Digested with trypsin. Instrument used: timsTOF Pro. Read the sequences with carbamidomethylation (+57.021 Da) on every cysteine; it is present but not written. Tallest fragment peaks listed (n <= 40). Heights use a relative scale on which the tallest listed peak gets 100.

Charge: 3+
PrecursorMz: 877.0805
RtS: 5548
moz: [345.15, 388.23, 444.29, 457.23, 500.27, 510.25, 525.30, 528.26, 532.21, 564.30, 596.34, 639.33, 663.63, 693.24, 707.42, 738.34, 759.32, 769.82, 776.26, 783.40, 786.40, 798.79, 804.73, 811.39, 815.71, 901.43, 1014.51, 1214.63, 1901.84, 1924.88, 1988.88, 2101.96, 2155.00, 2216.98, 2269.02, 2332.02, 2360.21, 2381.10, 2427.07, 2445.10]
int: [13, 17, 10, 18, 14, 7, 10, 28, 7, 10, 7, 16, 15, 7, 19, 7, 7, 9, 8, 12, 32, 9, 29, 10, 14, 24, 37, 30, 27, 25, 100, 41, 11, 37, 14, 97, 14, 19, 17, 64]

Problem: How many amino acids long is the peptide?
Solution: Peptide length = 22 residues.

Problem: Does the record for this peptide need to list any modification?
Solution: Yes. What should be reported: oxidation on M8.

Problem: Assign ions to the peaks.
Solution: 388.23 y3 +NVR | 639.33 y5 +NH | 786.40 y6 +F | 901.43 y7 +D | 1014.51 y8 +I | 564.30 y9 2+ +I | 1214.63 y10 +S | 1901.84 y15 | 1988.88 y16 +S | 2101.96 y17 +L | 2216.98 y18 +D | 2332.02 y19 +D | 2445.10 y20 +L | 815.71 y20 3+ | 528.26 b5 | 811.39 y13-H2O 2+ | 1924.88 y16-CH4SO | 2381.10 y20-CH4SO | 2427.07 y20-H2O | 510.25 b5-H2O | 500.27 a5 | 457.23 internal-ILDD

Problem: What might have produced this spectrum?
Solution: AILDDLSM[Oxidation]DDYFSIIDFNHNVR (confidence 99%)